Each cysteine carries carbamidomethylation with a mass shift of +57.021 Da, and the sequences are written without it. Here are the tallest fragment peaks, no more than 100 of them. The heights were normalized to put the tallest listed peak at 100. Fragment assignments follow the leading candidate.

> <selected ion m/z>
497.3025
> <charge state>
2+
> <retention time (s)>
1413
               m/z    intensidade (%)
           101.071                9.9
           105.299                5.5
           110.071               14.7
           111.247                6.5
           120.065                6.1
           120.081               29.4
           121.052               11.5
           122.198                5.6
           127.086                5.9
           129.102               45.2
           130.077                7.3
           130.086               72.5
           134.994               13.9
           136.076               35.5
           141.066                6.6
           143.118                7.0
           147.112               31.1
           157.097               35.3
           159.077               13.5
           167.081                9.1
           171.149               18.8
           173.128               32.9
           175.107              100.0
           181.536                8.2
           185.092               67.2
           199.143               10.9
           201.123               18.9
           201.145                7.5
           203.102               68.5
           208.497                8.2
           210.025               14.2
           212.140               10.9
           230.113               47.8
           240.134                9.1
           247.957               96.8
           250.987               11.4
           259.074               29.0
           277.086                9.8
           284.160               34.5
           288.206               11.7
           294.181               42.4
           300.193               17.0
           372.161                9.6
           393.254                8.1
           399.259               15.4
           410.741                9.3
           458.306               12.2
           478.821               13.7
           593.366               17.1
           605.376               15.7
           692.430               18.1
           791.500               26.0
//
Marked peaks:
- y1 +K, 147.112
- y2 +F, 294.181
- y3 +V, 393.254
- y5 +SL, 593.366
- y6 +V, 692.430
- y7 +V, 791.500
- b2 +TT, 203.102
- y1-18, 129.102
- y1-17, 130.086
- b2-18, 185.092
- b3-18, 284.160
- a2, 175.107
- int. VV-28, 171.149
- int. TV-28, 173.128
- int. VV, 199.143
- int. TV, 201.123
- int. TVV, 300.193
- int. VVSL, 399.259
- Imm-F, 120.081
Sequence: TTVVSLVFK (0.99)
PTMs: none; Calculated monoisotopic mass: 992.5906 Da; Mass error: -0.2 ppm; Bonds covered: 6 of 8; Source protein: DNA helicase B (helb.L, A0A1L8GYH3); Residues: 463-471; Observed mass: 992.590 Da

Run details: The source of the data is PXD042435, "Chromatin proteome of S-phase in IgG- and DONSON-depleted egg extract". Origin (species): Xenopus laevis. Conditions of this sample: material: egg extract replicating chromatin; fraction: band 05. The protease used was trypsin. Spectra from Orbitrap Fusion Lumos.